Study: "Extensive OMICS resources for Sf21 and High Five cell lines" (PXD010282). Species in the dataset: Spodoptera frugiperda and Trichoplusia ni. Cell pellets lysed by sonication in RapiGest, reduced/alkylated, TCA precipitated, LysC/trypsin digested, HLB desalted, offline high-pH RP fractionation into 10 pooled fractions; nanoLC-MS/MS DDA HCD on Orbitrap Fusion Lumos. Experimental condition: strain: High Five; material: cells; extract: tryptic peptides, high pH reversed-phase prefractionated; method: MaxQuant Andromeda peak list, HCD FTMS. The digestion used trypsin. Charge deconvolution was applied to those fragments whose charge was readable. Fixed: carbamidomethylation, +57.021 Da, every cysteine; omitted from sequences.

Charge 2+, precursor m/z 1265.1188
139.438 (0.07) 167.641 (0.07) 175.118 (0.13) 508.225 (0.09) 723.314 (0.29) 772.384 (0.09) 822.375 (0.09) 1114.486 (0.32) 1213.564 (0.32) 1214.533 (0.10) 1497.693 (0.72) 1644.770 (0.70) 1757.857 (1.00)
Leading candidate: VASTENGIIFGNIVYEVSGASMDR
Confidence: 0.90
Other contenders: nothing close
Mods: none | Chemical formula: C109H173N29O38S | Precursor error: +0.5 ppm | Share of listed intensity explained: 94% | Cleavages seen: 9 of 23 | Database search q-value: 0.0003 | Measured neutral mass: 2528.223 Da | Residues the ladder does not order: V1-I8, G11-I13, Y15-E16, S18-A20, S21-D23
Fragment matches: 175.118 is y1; 508.225 is y4; 723.314 is y7; 822.375 is y8; 1114.486 is y10; 1213.564 is y11; 1497.693 is y14; 1644.770 is y15; 1757.857 is y16; 772.384 is b8